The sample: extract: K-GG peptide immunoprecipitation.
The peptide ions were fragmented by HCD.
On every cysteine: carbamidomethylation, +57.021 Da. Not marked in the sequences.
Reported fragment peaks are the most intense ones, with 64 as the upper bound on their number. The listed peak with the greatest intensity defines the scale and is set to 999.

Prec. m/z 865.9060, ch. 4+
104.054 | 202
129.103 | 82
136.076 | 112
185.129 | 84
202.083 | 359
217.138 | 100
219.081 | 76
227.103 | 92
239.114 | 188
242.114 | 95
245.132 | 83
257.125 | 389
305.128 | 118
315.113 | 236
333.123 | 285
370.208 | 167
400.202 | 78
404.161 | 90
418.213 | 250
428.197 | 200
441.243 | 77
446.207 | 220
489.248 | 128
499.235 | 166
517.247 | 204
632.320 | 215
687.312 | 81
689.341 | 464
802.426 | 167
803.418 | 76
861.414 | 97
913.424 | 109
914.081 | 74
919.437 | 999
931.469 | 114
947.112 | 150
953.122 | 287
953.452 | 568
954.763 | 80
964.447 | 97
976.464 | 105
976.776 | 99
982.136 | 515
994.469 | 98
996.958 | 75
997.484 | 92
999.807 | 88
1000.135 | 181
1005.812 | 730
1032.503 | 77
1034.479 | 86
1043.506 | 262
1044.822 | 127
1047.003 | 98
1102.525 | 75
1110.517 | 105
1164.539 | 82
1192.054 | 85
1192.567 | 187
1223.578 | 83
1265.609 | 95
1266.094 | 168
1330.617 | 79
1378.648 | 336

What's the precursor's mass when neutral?
That works out to 3459.595 Da: (m/z − 1.00728) × 4.

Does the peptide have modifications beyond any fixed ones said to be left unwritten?
None to report.

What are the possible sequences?
1. GGSMLASTPEFYQVCHTKKDYEEIGPSICR (99%)

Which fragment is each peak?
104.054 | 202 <immonium M>
129.103 | 82 <unknown>
136.076 | 112 <immonium Y>
185.129 | 84 <int LA>
202.083 | 359 <b3>
217.138 | 100 <int ML-CO>
219.081 | 76 <int SM>
227.103 | 92 <int PE>
239.114 | 188 <int HT>
242.114 | 95 <int GPS>
245.132 | 83 <int ML>
257.125 | 389 <unknown>
305.128 | 118 <a4>
315.113 | 236 <b4-H2O>
333.123 | 285 <b4>
370.208 | 167 <unknown>
400.202 | 78 <unknown>
404.161 | 90 <unknown>
418.213 | 250 <a5>
428.197 | 200 <b5-H2O>
441.243 | 77 <unknown>
446.207 | 220 <b5>
489.248 | 128 <a6>
499.235 | 166 <b6-H2O>
517.247 | 204 <b6>
632.320 | 215 <y5>
687.312 | 81 <b8-H2O>
689.341 | 464 <y6>
802.426 | 167 <y7>
803.418 | 76 <unknown>
861.414 | 97 <prec-H2O^4+>
913.424 | 109 <b10-H2O>
914.081 | 74 <unknown>
919.437 | 999 <y22^3+>
931.469 | 114 <y8>
947.112 | 150 <unknown>
953.122 | 287 <y23^3+>
953.452 | 568 <y23^3+ 13C>
954.763 | 80 <unknown>
964.447 | 97 <unknown>
976.464 | 105 <unknown>
976.776 | 99 <unknown>
982.136 | 515 <y24^3+>
994.469 | 98 <unknown>
996.958 | 75 <y16^2+>
997.484 | 92 <unknown>
999.807 | 88 <unknown>
1000.135 | 181 <unknown>
1005.812 | 730 <y25^3+>
1032.503 | 77 <unknown>
1034.479 | 86 <unknown>
1043.506 | 262 <y26^3+>
1044.822 | 127 <unknown>
1047.003 | 98 <unknown>
1102.525 | 75 <unknown>
1110.517 | 105 <y18^2+>
1164.539 | 82 <unknown>
1192.054 | 85 <y19^2+>
1192.567 | 187 <unknown>
1223.578 | 83 <y10>
1265.609 | 95 <y20^2+>
1266.094 | 168 <unknown>
1330.617 | 79 <unknown>
1378.648 | 336 <y22^2+>